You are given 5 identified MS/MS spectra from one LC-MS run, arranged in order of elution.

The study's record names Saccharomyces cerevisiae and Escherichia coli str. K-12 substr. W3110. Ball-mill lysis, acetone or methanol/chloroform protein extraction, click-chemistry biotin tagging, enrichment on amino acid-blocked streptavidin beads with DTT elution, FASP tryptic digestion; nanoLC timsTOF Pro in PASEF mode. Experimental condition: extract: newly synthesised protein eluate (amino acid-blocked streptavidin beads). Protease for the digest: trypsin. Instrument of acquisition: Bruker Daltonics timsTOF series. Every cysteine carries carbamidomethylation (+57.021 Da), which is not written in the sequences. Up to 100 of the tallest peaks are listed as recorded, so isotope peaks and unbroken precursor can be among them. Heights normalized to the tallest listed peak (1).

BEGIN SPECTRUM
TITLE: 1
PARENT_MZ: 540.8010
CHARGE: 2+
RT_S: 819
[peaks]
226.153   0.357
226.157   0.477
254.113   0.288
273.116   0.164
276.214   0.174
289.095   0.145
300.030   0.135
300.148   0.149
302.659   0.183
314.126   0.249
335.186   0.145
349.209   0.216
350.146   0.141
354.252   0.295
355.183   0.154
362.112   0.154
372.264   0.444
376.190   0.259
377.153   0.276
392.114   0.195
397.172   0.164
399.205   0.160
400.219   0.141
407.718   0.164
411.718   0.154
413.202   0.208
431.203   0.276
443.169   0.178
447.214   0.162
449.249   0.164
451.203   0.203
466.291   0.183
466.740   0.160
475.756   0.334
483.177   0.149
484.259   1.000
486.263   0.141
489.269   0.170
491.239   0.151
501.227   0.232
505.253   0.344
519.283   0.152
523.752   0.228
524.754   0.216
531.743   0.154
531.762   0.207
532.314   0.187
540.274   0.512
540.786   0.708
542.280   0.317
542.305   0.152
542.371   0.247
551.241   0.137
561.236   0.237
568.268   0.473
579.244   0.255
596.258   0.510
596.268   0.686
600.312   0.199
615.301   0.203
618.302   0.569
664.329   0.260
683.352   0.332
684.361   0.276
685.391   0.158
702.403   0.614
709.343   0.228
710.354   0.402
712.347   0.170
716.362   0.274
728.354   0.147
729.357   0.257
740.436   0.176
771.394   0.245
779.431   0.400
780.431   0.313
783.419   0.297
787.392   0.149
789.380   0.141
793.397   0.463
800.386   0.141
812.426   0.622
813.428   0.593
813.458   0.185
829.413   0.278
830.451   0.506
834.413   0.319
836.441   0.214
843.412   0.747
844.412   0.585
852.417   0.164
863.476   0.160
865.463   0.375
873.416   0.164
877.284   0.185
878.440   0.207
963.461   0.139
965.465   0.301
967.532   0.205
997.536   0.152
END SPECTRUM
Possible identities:
* LHQCGLPKK - high
PTMs: only the fixed ones | Cleavages seen: 5 of 8 | Residues the ladder does not order: C4-G5, P7-K9
Peaks accounted for: 354.252 is y3-18, 355.183 is b6(2+), 372.264 is y3, 475.756 is y8-17(2+), 484.259 is y8(2+), 568.268 is a5, 579.244 is b5-17, 596.258 is b5, 702.403 is y6, 709.343 is b6, 789.380 is b7-17, 830.451 is y7, 967.532 is y8

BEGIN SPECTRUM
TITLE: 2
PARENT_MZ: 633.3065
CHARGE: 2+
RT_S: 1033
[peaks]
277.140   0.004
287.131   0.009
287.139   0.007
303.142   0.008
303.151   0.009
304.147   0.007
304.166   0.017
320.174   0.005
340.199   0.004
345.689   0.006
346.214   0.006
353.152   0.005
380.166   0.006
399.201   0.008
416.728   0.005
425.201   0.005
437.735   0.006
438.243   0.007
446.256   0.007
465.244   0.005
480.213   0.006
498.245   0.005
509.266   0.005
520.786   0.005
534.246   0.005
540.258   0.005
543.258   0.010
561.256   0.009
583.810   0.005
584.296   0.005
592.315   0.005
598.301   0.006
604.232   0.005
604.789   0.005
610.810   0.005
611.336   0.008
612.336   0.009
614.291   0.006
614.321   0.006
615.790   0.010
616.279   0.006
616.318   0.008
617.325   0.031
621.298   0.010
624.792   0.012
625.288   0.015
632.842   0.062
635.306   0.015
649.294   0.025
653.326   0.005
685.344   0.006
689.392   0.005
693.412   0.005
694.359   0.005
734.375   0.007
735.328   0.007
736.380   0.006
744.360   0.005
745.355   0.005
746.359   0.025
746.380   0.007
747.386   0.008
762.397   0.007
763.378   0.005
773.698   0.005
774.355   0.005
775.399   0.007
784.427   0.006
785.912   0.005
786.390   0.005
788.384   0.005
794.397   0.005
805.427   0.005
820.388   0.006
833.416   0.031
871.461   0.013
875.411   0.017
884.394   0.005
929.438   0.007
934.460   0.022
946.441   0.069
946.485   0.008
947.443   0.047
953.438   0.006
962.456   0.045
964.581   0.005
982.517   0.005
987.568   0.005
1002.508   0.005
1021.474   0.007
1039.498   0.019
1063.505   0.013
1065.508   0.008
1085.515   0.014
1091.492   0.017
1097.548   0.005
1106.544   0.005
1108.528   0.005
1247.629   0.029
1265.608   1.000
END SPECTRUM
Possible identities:
* YRAEELAEER - very high
PTMs: none | Cleavages seen: 7 of 9 | Residues the ladder does not order: Y1-R2, L6-A7
Peaks accounted for: 287.131 is y2-17, 303.142 is b2-17, 304.166 is y2, 320.174 is b2, 543.258 is y9-17(2+), 617.325 is y5, 621.298 is a5, 624.792 is precursor-17(2+), 649.294 is b5, 744.360 is b6-18, 745.355 is b6-17, 746.359 is y6, 833.416 is b7, 875.411 is y7, 934.460 is a8, 946.441 is y8, 947.443 is y8+i, 962.456 is b8, 1063.505 is a9, 1085.515 is y9-17, 1091.492 is b9, 1265.608 is precursor

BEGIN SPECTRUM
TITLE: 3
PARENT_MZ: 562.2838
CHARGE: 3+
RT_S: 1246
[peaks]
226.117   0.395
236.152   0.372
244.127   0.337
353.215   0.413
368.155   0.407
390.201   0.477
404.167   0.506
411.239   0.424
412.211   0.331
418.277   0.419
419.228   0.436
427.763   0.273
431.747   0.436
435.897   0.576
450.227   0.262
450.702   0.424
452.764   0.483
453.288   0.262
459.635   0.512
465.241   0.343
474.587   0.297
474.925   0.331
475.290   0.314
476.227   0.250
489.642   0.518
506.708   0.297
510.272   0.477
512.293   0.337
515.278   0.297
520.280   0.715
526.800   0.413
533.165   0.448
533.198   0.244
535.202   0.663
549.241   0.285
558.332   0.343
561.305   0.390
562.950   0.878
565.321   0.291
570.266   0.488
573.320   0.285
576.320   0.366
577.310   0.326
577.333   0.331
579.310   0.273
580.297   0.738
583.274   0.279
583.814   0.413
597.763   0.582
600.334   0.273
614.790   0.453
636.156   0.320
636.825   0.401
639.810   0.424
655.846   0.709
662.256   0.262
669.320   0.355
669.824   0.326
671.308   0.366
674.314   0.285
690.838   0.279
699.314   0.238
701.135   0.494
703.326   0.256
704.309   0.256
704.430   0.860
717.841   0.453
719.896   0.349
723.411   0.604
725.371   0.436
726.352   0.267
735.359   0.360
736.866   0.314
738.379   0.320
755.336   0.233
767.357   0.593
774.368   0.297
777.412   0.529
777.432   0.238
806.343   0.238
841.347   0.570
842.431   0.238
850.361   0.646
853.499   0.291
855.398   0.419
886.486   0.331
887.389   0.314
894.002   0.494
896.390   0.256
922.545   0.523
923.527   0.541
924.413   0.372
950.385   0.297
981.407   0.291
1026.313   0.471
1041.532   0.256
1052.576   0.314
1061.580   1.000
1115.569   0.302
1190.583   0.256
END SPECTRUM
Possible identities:
* MDKCVEAFKTQISK - very high
PTMs: only the fixed ones | Cleavages seen: 8 of 13 | Residues the ladder does not order: V5-E6, A7-F8, K9-T10, Q11-I12, S13-K14
Peaks accounted for: 452.764 is y8-18(2+), 475.290 is y4, 535.202 is b4, 558.332 is y5-18, 655.846 is y11(2+), 704.430 is y6, 717.841 is b12-17(2+), 719.896 is y12(2+), 726.352 is b12(2+), 777.412 is y13(2+), 922.545 is y8, 981.407 is b8

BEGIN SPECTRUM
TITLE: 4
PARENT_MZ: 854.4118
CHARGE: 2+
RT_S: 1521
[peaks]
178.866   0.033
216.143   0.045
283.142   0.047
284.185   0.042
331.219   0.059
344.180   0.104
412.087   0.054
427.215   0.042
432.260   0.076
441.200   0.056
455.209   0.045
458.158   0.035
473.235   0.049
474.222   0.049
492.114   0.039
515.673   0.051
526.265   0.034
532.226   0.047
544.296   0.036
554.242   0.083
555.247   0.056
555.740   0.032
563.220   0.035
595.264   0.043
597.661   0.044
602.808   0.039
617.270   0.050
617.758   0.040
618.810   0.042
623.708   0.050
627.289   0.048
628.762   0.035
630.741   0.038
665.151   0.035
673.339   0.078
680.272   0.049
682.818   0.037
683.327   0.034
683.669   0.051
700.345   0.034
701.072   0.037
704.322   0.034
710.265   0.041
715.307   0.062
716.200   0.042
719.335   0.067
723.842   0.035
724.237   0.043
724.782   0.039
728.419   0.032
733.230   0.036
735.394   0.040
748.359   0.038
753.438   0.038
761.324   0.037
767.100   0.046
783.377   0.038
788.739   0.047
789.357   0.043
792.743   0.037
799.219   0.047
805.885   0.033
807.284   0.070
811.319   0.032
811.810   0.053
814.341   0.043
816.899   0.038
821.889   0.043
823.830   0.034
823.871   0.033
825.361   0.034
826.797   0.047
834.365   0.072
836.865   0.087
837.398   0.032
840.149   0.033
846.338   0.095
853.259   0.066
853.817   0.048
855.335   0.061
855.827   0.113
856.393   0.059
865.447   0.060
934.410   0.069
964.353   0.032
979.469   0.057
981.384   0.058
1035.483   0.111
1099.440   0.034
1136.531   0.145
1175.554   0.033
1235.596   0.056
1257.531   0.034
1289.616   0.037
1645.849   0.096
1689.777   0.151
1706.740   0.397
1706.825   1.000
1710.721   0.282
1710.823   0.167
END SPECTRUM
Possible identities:
* TLEEVTGDQM(ox)GVTGVR - high
PTMs: oxidation on M10 | Cleavages seen: 5 of 15 | Residues the ladder does not order: T1-E3, G7-V12, T13-R16
Peaks accounted for: 344.180 is b3, 432.260 is y4, 455.209 is b4-18, 673.339 is b6, 682.818 is y13(2+), 1035.483 is y10, 1136.531 is y11, 1235.596 is y12

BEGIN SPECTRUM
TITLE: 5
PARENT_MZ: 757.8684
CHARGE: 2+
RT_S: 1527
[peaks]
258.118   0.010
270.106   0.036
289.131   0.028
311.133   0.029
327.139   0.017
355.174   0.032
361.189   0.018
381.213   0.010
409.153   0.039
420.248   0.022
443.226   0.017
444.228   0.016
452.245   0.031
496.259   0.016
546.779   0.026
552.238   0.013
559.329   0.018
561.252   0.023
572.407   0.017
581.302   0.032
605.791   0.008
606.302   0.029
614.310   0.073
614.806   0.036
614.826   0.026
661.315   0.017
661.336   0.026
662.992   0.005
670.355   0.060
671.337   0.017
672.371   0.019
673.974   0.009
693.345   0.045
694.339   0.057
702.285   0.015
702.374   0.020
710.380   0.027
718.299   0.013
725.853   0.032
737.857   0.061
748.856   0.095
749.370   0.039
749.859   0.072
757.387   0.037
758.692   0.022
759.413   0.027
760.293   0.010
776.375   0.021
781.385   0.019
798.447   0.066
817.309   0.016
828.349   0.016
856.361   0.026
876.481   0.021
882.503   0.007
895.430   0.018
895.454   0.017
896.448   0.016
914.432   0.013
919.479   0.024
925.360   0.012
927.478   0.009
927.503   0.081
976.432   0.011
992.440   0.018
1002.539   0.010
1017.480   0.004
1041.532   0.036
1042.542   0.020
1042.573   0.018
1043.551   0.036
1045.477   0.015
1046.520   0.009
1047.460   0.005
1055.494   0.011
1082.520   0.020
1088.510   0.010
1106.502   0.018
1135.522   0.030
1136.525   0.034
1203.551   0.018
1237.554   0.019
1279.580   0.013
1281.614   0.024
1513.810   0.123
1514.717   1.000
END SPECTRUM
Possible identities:
* ESAWNEKFAAYAK - very high
PTMs: none | Cleavages seen: 9 of 12 | Residues the ladder does not order: S2-A3, Y11-K13
Peaks accounted for: 270.106 is b3-18, 381.213 is y3, 452.245 is y4, 605.791 is y10-17(2+), 614.310 is y10(2+), 614.806 is y10(2+)+i, 670.355 is y6, 693.345 is y12(2+), 748.856 is precursor-18(2+), 798.447 is y7, 828.349 is b7-17, 927.503 is y8, 992.440 is b8, 1041.532 is y9, 1042.542 is y9+i, 1045.477 is b9-18, 1279.580 is b11-18, 1281.614 is y11-17, 1514.717 is precursor